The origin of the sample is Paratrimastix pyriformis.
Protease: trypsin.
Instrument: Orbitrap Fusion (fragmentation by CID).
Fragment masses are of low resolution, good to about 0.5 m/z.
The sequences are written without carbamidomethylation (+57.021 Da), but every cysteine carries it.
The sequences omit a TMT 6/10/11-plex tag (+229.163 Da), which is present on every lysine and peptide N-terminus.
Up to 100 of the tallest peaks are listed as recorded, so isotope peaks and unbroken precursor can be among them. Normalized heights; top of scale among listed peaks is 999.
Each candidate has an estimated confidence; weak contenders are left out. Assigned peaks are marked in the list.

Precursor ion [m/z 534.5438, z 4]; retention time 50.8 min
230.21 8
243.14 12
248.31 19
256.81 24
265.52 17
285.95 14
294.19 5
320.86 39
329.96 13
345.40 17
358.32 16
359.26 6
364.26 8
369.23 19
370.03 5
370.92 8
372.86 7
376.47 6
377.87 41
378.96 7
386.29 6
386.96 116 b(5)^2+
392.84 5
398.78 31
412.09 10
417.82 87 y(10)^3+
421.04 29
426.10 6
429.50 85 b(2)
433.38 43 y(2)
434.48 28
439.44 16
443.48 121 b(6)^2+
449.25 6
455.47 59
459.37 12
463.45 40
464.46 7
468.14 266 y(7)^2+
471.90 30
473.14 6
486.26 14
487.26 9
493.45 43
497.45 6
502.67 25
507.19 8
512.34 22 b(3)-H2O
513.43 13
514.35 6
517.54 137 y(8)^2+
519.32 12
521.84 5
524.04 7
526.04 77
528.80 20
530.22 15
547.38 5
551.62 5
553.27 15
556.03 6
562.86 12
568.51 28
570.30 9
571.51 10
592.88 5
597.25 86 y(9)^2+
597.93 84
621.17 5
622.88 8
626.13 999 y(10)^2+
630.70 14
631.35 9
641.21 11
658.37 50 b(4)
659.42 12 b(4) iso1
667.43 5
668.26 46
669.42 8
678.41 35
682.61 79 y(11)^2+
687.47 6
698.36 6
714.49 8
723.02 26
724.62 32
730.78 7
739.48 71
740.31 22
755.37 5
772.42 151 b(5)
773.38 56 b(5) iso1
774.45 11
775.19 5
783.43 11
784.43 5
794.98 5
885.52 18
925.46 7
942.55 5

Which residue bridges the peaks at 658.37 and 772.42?
Gap: 114.05 | Match: asparagine (N) | Residue mass: 114.04

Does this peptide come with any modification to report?
Negative.

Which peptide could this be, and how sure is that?
QATQNIGCVGHVAHGK (high)

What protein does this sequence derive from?
protein-synthesizing GTPase (PAPYR_2584, A0ABQ8UPN2), residues 69 to 84.

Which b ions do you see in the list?
b2, b4, b5 and b6.

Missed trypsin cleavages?
Missed sites: 0.